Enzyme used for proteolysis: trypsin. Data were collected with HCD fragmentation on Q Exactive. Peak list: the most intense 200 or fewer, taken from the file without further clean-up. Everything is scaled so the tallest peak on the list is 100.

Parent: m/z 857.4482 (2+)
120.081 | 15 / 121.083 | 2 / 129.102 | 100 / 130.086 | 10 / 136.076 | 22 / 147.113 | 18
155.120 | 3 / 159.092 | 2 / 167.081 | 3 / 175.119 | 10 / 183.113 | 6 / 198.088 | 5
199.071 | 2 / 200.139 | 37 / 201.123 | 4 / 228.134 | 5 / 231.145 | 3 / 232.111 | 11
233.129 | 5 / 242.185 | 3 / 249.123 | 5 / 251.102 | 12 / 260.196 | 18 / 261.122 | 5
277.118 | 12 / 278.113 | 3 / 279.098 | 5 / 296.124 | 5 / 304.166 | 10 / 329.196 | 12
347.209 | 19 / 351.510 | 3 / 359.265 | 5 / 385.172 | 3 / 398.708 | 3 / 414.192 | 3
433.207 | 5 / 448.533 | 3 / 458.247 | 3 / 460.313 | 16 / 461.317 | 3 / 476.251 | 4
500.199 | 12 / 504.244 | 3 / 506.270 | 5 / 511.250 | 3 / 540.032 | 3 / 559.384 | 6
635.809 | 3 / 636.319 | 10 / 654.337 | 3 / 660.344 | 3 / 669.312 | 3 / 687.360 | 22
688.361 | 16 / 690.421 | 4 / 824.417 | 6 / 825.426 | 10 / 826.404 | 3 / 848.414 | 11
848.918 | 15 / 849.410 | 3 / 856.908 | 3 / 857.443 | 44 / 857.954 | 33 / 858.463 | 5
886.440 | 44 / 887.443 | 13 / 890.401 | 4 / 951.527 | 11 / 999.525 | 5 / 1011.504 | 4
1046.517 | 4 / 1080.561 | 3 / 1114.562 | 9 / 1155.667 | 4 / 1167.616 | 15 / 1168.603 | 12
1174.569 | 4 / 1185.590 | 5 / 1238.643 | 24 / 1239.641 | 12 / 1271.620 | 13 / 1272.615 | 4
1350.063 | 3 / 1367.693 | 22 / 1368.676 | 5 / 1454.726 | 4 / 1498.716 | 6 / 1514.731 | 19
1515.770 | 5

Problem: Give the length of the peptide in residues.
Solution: Residues: 15.

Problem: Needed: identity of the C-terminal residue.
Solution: K = lysine.

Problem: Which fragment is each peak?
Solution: y1 (147.113), y2 (260.196), y3 (359.265), y4 (460.313), y5 (559.384), y6 (690.421), y8 (951.527), y9 (1080.561), y10 (1167.616), y11 (1238.643), y12 (1367.693), b2 (200.139), b3 (347.209), b4 (476.251), y1-H2O (129.102), y1-NH3 (130.086), y2-H2O (242.185), b2-NH3 (183.113), b3-H2O (329.196), b4-H2O (458.247), b12-H2O++ (669.312), prec++ (857.443), imm. F (120.081), imm. F 13C (121.083), y4 13C (461.317), y11 13C (1239.641)

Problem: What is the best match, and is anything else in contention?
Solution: AKFEASENFMVTVLK (99%)
Likely also present: QSPSEADIPEEGWLR [z=2] - y1 (175.119), y5 (660.344), y7 (886.440), y8 (999.525), y10 (1185.590), y13 (1498.716)